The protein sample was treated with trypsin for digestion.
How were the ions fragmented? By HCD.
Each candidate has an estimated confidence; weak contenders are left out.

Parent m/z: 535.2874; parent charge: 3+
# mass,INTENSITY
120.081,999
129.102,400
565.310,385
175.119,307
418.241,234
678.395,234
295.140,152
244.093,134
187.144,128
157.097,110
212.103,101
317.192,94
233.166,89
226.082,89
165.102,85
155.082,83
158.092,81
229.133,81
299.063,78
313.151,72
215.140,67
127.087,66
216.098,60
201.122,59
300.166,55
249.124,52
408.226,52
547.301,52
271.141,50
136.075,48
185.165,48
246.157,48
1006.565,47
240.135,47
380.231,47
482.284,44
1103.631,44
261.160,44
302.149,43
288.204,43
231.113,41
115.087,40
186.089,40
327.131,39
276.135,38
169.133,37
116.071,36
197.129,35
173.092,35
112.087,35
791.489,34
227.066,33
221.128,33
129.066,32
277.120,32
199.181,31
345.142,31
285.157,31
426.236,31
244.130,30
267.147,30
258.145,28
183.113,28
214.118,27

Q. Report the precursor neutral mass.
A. 1602.840 Da, obtained as 3 × (m/z − 1.00728).

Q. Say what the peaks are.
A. y(1)+ (175.119) | y(2)+ (246.157) | y(3)+ (317.192) | y(4)+ (418.241) | y(5)+ (565.310) | y(6)+ (678.395) | y(10)+ (1006.565) | y(11)+ (1103.631) | b(2)+ (157.097) | b(3)+ (271.141) | y(1)-NH3+ (158.092) | y(2)-NH3+ (229.133) | y(3)-NH3+ (300.166) | y(5)-H2O+ (547.301) | a(2)+ (129.102) | PG-CO internal (127.087) | PG internal (155.082) | TA internal (173.092) | TI-CO internal (187.144) | TI-H2O internal (197.129) | PGG internal (212.103) | VN internal (214.118) | TI internal (215.140) | GGT internal (216.098) | FT-CO internal (221.128) | NE-H2O internal (226.082) | FT-H2O internal (231.113) | LF-CO internal (233.166) | NE internal (244.093) | TAA internal (244.130) | FT internal (249.124) | LF internal (261.160) | TPGG internal (313.151) | NET-H2O internal (327.131) | NET internal (345.142) | PGGTI internal (426.236) | immonium R-NH3 (112.087) | immonium F (120.081)

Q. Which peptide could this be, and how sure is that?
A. GVNETPGGTILFTAAR
ID confidence: 99%